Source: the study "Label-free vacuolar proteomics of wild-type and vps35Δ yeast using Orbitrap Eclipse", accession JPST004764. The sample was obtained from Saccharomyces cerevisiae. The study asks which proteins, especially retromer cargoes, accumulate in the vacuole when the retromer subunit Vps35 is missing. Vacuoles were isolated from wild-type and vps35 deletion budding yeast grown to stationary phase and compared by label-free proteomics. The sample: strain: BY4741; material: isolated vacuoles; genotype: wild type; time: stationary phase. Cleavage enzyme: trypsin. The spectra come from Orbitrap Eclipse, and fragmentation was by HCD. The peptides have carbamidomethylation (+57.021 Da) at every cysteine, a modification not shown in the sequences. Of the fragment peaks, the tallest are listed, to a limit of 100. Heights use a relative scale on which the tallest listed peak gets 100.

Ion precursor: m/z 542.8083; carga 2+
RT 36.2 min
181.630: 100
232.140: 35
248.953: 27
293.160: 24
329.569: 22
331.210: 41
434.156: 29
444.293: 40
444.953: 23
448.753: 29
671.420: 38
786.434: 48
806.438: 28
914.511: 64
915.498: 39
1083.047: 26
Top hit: GLQDNLLVGR 99%
Modifications: none
Elemental formula: C46H81N15O15
Precursor mass error: -1.5 ppm
Share of listed intensity explained: 40%
Bond coverage: 5 of 9
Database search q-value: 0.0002
Protein: Manganese resistance protein MNR2 (MNR2, P35724)
Measured neutral mass: 1083.602 Da
Cleavage: one end was not made by the enzyme
Assignments:
232.140: y2
331.210: y3
444.293: y4
448.753: y8-H2O++
671.420: y6
914.511: y8